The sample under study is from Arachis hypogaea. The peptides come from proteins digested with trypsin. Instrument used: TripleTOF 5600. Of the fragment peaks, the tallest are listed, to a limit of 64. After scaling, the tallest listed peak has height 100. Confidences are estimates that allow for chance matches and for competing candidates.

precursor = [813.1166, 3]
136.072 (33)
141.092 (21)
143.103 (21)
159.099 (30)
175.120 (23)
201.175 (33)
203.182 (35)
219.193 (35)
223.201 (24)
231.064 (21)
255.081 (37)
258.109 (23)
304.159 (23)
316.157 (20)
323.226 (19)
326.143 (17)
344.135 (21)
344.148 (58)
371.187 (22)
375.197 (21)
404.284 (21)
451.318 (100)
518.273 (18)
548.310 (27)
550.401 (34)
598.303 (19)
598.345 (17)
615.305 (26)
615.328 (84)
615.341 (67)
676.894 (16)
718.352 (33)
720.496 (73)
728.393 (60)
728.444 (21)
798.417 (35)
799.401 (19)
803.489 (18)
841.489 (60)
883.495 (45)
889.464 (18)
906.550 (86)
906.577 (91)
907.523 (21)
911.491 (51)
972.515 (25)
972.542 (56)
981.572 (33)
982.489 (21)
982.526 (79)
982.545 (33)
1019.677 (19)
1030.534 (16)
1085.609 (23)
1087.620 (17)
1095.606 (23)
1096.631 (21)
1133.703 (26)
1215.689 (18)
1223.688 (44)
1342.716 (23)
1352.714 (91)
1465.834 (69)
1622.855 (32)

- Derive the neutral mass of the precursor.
  2436.328 Da, calculated as (m/z − 1.00728) × 3.

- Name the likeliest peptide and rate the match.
  (itraq8)-HAGNNLAIQEIMILPTGANR (99%)

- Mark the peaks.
  175.120: y1
518.273: y5
615.328: y6
728.393: y7
841.489: y8
972.542: y9
1085.609: y10
1342.716: y12
798.417: b5
911.491: b6
982.545: b7
1095.606: b8
548.310: b8++
1223.688: b9
1352.714: b10
1465.834: b11
598.303: y6-NH3

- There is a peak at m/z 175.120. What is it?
  The annotation at m/z 175.120 is y1, which stands for the last residue (R), charge 1+.